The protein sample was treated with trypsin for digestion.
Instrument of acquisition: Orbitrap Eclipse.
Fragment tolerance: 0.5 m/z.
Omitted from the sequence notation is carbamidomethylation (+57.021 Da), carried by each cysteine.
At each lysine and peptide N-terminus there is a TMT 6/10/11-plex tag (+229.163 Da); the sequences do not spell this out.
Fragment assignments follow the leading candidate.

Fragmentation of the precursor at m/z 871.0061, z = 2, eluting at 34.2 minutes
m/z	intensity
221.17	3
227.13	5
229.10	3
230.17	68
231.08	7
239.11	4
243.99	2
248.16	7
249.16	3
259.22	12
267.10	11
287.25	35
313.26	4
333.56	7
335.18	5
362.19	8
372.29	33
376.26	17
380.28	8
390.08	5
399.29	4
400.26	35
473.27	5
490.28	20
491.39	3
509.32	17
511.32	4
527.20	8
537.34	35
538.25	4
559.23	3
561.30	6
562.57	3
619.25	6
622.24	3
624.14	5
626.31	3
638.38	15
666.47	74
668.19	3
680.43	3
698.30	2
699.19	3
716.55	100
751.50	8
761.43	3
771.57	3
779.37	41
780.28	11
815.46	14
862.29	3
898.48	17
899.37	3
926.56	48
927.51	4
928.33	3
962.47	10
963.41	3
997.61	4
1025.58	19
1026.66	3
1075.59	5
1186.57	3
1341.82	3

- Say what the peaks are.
  y_1 +K (376.26), y_2 +N (490.28), y_3 +E (619.25), y_4 +P (716.55), y_5 +V (815.46), y_6 +F (962.47), y_7 +L (1075.59), y_9 +HE (1341.82), b_1 +G (287.25), b_2 +I (400.26), b_3 +H (537.34), b_4 +E (666.47), b_5 +L (779.37), b_6 +F (926.56), b_7 +V (1025.58), y_4-H2O (698.30), y_8-H2O (1186.57), b_5-H2O (761.43), a_1 (259.22), a_2 (372.29), a_3 (509.32), a_4 (638.38), a_5 (751.50), a_6 (898.48), a_7 (997.61), y_2 M+1 (491.39), b_3 M+1 (538.25), b_5 M+1 (780.28), b_6 M+1 (927.51), y_6 M+1 (963.41), b_7 M+1 (1026.66)

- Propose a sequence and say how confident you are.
  * GIHELFVPENK (confident, 99%)

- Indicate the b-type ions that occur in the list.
  b1, b2, b3, b4, b5, b6 and b7.

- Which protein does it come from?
  Bifunctional 3'-phosphoadenosine 5'-phosphosulfate synthase 2 (Papss2, O88428), residues 224 to 234; the same sequence is also encoded elsewhere (other genes: 1).

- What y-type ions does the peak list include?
  y1, y2, y3, y4, y5, y6, y7 and y9.